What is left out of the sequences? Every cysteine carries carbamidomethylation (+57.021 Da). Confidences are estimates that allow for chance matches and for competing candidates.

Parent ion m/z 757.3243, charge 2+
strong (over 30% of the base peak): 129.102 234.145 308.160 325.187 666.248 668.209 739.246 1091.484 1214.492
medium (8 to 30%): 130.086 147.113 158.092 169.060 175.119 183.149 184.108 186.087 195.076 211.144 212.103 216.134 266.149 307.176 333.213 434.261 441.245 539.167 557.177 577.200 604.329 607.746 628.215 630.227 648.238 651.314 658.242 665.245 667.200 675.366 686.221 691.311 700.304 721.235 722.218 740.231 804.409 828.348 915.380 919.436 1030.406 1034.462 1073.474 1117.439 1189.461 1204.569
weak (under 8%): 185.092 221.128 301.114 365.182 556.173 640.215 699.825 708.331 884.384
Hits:
1. NPLGDDEAS(+79.97)TTVSK: 85%
2. NPLGDDEAST(+79.97)TVSK: 10%
Calculated monoisotopic mass: 1512.6345 Da | Matched intensity: 45% | Bonds covered: 7 of 13 | Source protein: Rhodopsin (RHO, P02699) | Observed mass: 1512.634 Da | Order not shown by the fragments: G4-T10
Matched peaks (top candidate):
y11-H3PO4 1091.484
b3-NH3 308.160
y2 234.145
y1-H2O 129.102
b3 325.187
y13-H3PO4++ 651.314
b2 212.103
y7-H3PO4 675.366
y12-H3PO4 1204.569
y11 1189.461
y9-H3PO4 919.436
y10-H3PO4 1034.462
internal PL-CO 183.149
b3-H2O 307.176
y1 147.113
b2-NH3 195.076
a2 184.108
y8-H3PO4 804.409
y2-H2O 216.134
internal PL 211.144
y4 434.261
y13++ 700.304
y1-NH3 130.086
y6-H3PO4 604.329
y3 333.213
b4-NH3 365.182
precursor-H3PO4++ 708.331

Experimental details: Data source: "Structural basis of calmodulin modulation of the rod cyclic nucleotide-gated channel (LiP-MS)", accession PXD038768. The origin of the sample is Bos taurus. Conditions of this sample: material: rod outer segment membranes. The peptides result from digestion with trypsin. Instrument: Orbitrap Exploris 480; fragmentation: HCD.